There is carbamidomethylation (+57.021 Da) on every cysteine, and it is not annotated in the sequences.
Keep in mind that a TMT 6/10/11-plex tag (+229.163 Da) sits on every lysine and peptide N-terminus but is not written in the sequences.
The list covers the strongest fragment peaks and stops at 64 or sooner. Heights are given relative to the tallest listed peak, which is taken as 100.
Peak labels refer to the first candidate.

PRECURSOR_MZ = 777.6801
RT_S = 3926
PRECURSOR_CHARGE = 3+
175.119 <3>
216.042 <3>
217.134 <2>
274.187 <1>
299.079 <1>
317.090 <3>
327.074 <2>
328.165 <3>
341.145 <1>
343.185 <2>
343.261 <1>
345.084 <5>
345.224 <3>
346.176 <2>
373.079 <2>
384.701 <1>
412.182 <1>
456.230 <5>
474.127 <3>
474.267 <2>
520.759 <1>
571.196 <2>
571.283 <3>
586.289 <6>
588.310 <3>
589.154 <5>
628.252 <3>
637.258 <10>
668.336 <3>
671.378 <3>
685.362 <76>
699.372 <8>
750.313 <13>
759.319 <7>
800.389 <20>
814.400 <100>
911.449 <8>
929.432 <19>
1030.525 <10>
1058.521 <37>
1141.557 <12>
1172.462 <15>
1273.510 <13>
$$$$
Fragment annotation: b4 at 814.400, y6 at 685.362, b6 at 1058.521, y7 at 800.389, y8 at 929.432, y9 at 1172.462, y10 at 1273.510, y12-H2O++ at 750.313, b7-H2O at 1141.557, a6 at 1030.525, y10++ at 637.258, b3 at 699.372, b5 at 911.449, y12++ at 759.319, b2 at 586.289, internal-TY[Phospho] at 345.084, internal-TY[Phospho]ED at 589.154, y3 at 345.224, internal-PFT-H2O at 328.165, internal-TY[Phospho]E at 474.127, immonium Y(ph) at 216.042, y10-H2O++ at 628.252, y5 at 588.310, internal-TY[Phospho]-CO at 317.090, y6-NH3 at 668.336, y5-NH3 at 571.283, a3 at 671.378, y1 at 175.119, y6++ at 343.185, internal-TY[Phospho]-H2O at 327.074, y4 at 474.267, internal-Y[Phospho]E at 373.079, internal-PFT at 346.176, internal-PNE at 341.145, internal-PNEA at 412.182, y2 at 274.187
Proposed sequence: IY[Phospho]IDPFTY[Phospho]EDPNEAVR - 0.99
Modifications: phosphorylation on Y2 and phosphorylation on Y8 | Chemical formula: C97[13C]4H150N21[15N]O37P2 | Error: +3.1 ppm | Intensity explained: 97% | Cleavages seen: 14 of 15 | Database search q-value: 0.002 | Measured neutral mass: 2330.018 Da

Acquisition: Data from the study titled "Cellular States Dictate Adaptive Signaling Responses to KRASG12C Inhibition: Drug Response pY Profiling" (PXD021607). organism=Homo sapiens. Proteolysis: trypsin. Spectrometer: Q Exactive.